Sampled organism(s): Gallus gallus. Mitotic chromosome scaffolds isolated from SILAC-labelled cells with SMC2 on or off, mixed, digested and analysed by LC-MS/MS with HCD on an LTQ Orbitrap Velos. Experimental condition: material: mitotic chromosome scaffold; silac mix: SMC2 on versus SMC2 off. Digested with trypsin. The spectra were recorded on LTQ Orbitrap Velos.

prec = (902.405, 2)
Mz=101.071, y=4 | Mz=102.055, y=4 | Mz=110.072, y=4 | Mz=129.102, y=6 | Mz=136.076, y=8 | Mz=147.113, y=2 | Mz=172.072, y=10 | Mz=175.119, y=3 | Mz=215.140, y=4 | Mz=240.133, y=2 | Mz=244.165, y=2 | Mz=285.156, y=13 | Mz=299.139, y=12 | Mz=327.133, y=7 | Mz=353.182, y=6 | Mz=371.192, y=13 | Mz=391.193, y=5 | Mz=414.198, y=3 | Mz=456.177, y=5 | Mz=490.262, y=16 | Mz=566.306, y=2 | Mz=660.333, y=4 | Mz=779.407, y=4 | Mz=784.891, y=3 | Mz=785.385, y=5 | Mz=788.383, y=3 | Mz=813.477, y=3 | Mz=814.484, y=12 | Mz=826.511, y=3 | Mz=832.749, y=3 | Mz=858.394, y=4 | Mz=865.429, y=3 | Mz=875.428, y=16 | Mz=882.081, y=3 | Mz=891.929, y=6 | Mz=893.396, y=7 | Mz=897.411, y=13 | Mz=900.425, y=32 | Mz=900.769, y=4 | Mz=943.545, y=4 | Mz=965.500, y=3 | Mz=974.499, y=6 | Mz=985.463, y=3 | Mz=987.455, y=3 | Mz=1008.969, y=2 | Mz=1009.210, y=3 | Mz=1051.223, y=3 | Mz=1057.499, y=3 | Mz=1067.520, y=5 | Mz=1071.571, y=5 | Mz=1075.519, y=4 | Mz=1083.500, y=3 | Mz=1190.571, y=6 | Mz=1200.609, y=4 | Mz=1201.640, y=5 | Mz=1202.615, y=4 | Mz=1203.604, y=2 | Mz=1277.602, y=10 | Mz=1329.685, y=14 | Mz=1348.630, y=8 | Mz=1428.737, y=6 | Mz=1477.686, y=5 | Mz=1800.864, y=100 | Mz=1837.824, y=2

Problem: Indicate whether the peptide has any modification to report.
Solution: Yes. On the peptide: a heavy SILAC label on R15.

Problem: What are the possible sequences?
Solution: YYEASDTVSQFDNVR(+10) (0.99)

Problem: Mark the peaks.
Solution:
- y7, 875.428
- a2, 299.139
- y11, 1277.602
- imm. Y, 136.076
- y12, 1348.630
- prec-H2O 2+, 893.396
- b2, 327.133
- y8, 974.499
- y10, 1190.571
- y13, 1477.686
- b3, 456.177
- imm. Q, 101.071
- imm. E, 102.055
- y5, 660.333
- y7-NH3, 858.394
- y9, 1075.519
- y6, 788.383